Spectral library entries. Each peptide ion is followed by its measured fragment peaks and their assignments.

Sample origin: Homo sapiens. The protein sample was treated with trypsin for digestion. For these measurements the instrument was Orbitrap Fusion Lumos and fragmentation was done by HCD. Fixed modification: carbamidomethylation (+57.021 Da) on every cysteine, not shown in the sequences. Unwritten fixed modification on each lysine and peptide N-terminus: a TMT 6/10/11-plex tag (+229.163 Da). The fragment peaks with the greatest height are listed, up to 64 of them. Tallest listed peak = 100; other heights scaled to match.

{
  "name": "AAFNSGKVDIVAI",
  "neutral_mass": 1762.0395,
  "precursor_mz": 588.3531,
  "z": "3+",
  "mz_values": [674.890, 731.432, 187.144, 230.171, 376.278, 120.081, 178.325, 780.965, 567.840, 961.512, 473.331, 628.346, 110.071, 345.106, 513.317, 175.119, 559.326, 633.358, 617.381, 519.316, 372.247, 203.139, 458.191, 444.258, 618.332, 201.124, 816.487, 592.042, 708.384, 132.102, 136.076, 629.385, 717.431, 605.295, 229.119, 766.970, 741.453, 143.118, 666.379, 701.395, 603.376, 553.847, 147.113, 215.139, 157.134, 674.389, 591.707, 615.288, 504.324, 475.345, 260.198, 372.894, 716.418, 442.277, 343.165, 644.389, 245.132, 773.440, 505.306, 217.137, 875.495, 197.129, 874.477, 518.259],
  "intensity_values": [100, 35, 33, 24, 19, 19, 17, 12, 11, 9, 8, 8, 8, 7, 7, 7, 7, 7, 7, 7, 7, 6, 6, 6, 6, 5, 5, 5, 5, 5, 5, 5, 5, 4, 4, 4, 4, 4, 4, 3, 3, 3, 3, 3, 3, 3, 3, 3, 3, 3, 3, 3, 3, 3, 3, 3, 3, 3, 3, 2, 2, 2, 2, 2],
  "assignment": ["b9++", "b10++", "", "tag ion", "", "immonium F", "", "b11++", "b7++", "", "", "", "", "", "", "", "b7-NH3++", "b4", "b8++", "b3", "b2", "y2", "", "", "", "int. DI-CO", "b12++", "", "", "y1", "", "y6", "", "", "int. DI", "", "", "", "b9-NH3++", "", "", "", "", "", "", "", "", "", "", "", "", "", "", "", "", "", "", "", "", "", "", "", "", ""]
}
Match confidence: firm